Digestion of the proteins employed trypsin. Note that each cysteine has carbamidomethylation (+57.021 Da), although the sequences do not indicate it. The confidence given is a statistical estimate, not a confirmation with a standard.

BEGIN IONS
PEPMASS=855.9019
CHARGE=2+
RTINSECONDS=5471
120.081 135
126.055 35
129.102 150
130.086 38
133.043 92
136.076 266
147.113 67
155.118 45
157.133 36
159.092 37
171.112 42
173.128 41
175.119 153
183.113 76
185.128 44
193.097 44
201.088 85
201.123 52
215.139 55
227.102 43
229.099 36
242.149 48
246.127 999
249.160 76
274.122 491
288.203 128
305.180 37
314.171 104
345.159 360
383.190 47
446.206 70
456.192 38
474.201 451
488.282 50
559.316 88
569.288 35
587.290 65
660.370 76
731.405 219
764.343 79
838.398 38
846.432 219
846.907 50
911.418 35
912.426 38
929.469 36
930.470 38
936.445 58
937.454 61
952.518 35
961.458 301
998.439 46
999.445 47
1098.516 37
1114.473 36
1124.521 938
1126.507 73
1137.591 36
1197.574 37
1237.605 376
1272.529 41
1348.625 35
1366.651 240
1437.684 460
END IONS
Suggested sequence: CIAEIYDDATAAEIR (firm)
Modifications: only the fixed ones
Elemental formula: C72H115N19O27S
Precursor error: -2.2 ppm
Cleavages seen: 12 of 14
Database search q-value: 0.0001
Order not shown by the fragments: C1-I2, A12-E13
Interpreted peaks: a1 = 133.043 | immonium Y = 136.076 | int IA-CO = 157.133 | y1 = 175.119 | int IA = 185.128 | int AE = 201.088 | a2 = 246.127 | b2 = 274.122 | y2 = 288.203 | int IAE = 314.171 | b3 = 345.159 | a4 = 446.206 | b4-H2O = 456.192 | b4 = 474.201 | y4 = 488.282 | y5 = 559.316 | b5 = 587.290 | y6 = 660.370 | y7 = 731.405 | y8 = 846.432 | y9 = 961.458 | y10 = 1124.521 | y11 = 1237.605 | y12 = 1366.651 | y13 = 1437.684